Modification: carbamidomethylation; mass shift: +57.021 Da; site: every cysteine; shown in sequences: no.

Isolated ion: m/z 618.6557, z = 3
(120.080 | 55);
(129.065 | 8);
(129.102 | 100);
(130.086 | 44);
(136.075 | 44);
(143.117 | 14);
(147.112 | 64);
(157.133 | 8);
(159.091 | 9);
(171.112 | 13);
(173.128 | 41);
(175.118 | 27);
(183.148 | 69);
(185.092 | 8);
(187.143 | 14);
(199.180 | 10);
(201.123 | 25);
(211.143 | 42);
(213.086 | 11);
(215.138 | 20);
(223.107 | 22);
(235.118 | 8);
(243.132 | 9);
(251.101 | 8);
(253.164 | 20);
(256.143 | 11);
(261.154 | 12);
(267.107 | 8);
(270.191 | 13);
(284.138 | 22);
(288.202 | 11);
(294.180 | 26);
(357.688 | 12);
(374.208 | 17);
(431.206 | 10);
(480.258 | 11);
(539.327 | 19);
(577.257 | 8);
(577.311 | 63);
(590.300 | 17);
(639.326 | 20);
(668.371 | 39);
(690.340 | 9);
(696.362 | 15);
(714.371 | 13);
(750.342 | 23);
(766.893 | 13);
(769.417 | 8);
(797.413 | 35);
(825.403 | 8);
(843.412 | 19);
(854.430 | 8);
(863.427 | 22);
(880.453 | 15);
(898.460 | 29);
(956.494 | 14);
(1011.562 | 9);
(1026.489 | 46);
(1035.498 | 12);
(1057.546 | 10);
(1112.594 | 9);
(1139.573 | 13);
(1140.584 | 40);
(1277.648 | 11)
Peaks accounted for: {"y1 +K": 147.112, "y2 +F": 294.180, "y3 +W": 480.258, "y4 +P": 577.311, "y5 +H": 714.371, "y5^2": 357.688, "y6 +E": 843.412, "y7 +L": 956.494, "y8 +T": 1057.546, "b2 +LR": 270.191, "b5 +PTA": 539.327, "b6 +E": 668.371, "b7 +E": 797.413, "b8 +T": 898.460, "b10 +LE": 1140.584, "b11 +H": 1277.648, "b11^2": 639.326, "b14^2 +PWF": 854.430, "y1-H2O": 129.102, "y1-NH3": 130.086, "y6-H2O": 825.403, "b2-NH3": 253.164, "b3-H2O^2": 175.118, "b8-H2O": 880.453, "a7": 769.417, "a10": 1112.594, "int TL-CO": 187.143, "int TL": 215.138, "int HP": 235.118, "int LE": 243.132, "int PW-CO": 256.143, "int EH": 267.107, "int PW": 284.138, "int PWF": 431.206, "immonium F": 120.080, "immonium W": 159.091}
Proposed sequence: LRPTAEETLEHPWFK
ID confidence: 99%
Modified residues: none; Chemical formula: C86H128N22O24; Calculated monoisotopic mass: 1852.9472 Da; Share of listed intensity explained: 61%; Backbone bonds with an ion: 11 of 14; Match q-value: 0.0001; Protein: Striated muscle-specific serine/threonine-protein kinase (Speg, Q62407); Protein positions: 1846-1860; Order not shown by the fragments: L1-R2, P3-A5

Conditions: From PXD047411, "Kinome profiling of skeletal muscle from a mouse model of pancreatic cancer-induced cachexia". Organism of origin: Mus musculus. The proteins had been digested by trypsin. Precursors were fragmented using HCD; instrument: Q Exactive HF.